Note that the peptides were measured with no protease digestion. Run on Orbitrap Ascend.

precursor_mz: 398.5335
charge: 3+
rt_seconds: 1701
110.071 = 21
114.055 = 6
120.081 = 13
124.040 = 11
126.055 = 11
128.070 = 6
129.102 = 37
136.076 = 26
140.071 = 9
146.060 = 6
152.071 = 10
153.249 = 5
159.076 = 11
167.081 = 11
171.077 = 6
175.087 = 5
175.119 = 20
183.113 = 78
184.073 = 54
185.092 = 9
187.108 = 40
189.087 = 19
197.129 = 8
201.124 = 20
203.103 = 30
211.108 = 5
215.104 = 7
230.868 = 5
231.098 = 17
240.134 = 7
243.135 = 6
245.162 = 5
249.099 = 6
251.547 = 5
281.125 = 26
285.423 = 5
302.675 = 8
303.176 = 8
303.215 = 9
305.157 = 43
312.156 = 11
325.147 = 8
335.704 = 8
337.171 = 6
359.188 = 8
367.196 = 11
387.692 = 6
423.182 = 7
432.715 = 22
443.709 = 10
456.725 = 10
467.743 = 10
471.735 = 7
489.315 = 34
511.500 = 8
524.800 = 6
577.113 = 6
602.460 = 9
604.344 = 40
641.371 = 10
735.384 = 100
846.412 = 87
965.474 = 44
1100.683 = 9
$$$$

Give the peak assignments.
175.119 y1+ +R, 303.215 y2+ +K, 489.315 y4+ +SV, 245.162 y4++, 604.344 y5+ +D, 302.675 y5++, 735.384 y6+ +M, 432.715 y7++ +E, 965.474 y8+ +T, 359.188 y6-H2O++, 846.412 y7-H2O+, 211.108 b2-H2O+, 312.156 b3-H2O+, 201.124 a2+

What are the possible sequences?
EVTEMDSVKR
Certainty: 99%

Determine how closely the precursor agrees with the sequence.
Referenced to the computed m/z of 398.5325, the error is +2.4 ppm.

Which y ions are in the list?
y1, y2, y4, y5, y6, y7 and y8.

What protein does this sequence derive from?
Epiplakin (EPPK1, P58107), residues 2745 to 2754.

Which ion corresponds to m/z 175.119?
The identity of the m/z 175.119 peak is y1+: the last residue (R), charge 1+.